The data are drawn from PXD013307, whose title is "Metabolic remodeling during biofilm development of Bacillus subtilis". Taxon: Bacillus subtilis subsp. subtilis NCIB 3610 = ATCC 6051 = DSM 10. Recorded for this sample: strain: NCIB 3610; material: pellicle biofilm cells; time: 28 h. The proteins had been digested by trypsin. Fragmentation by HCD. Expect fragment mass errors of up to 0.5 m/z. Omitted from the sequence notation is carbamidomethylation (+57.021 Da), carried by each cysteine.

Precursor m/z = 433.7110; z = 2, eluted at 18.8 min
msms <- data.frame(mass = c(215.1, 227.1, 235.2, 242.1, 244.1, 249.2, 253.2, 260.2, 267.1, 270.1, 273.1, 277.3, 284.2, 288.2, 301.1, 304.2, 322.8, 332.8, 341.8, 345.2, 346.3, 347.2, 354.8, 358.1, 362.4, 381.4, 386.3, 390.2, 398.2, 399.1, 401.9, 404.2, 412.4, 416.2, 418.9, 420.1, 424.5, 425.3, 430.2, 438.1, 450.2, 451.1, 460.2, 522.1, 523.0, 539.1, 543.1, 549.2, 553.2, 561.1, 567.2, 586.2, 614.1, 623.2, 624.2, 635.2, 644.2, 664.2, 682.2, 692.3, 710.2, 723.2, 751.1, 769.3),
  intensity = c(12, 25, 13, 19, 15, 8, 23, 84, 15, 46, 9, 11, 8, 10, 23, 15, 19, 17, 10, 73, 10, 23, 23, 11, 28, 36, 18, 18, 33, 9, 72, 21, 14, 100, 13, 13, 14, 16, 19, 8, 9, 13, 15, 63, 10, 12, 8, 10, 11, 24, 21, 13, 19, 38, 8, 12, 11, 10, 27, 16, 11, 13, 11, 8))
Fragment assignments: 253.2 [y(2)] | 398.2 [y(3)-H2O or y(6) 2+] | 416.2 [y(3)] | 451.1 [b(4)] | 553.2 [y(4)] | 614.1 [b(5)] | 682.2 [y(5)]
First choice: AIEHYHP (confidence 99%)
Modifications: none; Monoisotopic mass: 865.4083 Da; Matched intensity: 17%; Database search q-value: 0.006; Source protein: N-acetylmuramic acid 6-phosphate etherase (murQ, Q45582); Stretches of unproven order: A1-I2, H6-P7